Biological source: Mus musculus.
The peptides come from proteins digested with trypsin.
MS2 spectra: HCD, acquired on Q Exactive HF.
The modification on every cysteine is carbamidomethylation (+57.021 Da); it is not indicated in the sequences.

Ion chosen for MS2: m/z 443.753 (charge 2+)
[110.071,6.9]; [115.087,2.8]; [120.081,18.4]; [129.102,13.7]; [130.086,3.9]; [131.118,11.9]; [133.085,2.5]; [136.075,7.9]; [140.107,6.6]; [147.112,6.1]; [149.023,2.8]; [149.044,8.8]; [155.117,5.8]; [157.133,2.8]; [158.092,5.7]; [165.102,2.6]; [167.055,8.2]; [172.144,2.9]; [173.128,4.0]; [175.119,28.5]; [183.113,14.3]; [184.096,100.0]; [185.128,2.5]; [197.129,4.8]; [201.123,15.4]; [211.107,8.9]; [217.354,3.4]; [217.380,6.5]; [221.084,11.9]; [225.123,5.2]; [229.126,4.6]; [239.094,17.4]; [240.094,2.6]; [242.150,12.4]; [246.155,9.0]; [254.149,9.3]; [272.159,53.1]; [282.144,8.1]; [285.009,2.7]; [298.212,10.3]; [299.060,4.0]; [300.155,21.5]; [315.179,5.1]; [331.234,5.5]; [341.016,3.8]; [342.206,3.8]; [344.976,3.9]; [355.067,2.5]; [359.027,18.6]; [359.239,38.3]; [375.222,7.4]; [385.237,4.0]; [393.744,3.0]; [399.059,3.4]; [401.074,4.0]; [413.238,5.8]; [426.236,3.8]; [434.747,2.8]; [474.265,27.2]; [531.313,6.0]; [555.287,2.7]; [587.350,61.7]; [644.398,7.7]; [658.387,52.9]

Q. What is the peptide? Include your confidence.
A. K(succ)ALDLAR, probability 95%

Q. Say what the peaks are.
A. 157.133 AL-CO internal; 158.092 y1-NH3; 175.119 y1; 185.128 AL internal; 201.123 a1; 229.126 y2-NH3; 246.155 y2; 272.159 a2; 282.144 b2-H2O; 300.155 b2; 359.239 y3; 413.238 b3; 434.747 parent-H2O++; 474.265 y4; 587.350 y5; 658.387 y6

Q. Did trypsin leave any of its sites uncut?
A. No, none.

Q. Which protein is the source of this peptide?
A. Methylglutaconyl-CoA hydratase, mitochondrial (Auh, Q9JLZ3), residues 245 to 251 (not unique: other genes encoding it, 1).

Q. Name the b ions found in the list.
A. b2 and b3.